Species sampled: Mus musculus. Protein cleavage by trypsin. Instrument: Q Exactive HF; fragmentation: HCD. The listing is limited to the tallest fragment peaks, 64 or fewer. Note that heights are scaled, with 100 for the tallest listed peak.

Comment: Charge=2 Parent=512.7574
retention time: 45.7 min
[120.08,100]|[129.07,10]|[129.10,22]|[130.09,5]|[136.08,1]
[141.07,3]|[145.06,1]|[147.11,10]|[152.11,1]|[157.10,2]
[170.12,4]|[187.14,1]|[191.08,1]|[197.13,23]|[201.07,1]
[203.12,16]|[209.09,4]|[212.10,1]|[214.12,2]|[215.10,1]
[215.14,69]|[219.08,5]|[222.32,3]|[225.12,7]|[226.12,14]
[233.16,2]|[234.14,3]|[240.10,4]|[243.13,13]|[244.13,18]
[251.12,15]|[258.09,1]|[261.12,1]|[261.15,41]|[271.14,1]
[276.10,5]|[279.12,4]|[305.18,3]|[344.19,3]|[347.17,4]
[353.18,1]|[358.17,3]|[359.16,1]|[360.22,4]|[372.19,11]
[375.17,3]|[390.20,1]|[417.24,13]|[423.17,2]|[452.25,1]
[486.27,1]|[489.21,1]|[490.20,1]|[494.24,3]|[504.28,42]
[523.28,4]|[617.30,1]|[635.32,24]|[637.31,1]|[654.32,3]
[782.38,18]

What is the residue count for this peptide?
It has 9 residues.

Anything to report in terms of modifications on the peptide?
No.

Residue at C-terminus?
K (lysine).

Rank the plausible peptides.
ELFMSGVNK
Estimated confidence: 99%

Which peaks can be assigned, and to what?
y1+ (147.11); y2+ (261.15); y3+ (360.22); y4+ (417.24); y5+ (504.28); y6+ (635.32); y7+ (782.38); b2+ (243.13); b3+ (390.20); y1-H2O+ (129.10); y1-NH3+ (130.09); y2-NH3+ (244.13); y5-H2O+ (486.27); y6-H2O+ (617.30); b2-H2O+ (225.12); b3-H2O+ (372.19); a2+ (215.14); int SG (145.06); int GV (157.10); int MS-CO (191.08); int MS-H2O (201.07); int VN (214.12); int MS (219.08); int FM-CO (251.12); int MSG-H2O (258.09); int GVN (271.14); int MSG (276.10); int FM (279.12); int SGVN (358.17); int MSGV (375.17); int FMSG (423.17); F immonium (120.08)

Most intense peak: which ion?
The m/z 120.08 peak is F immonium, meaning the immonium ion of phenylalanine.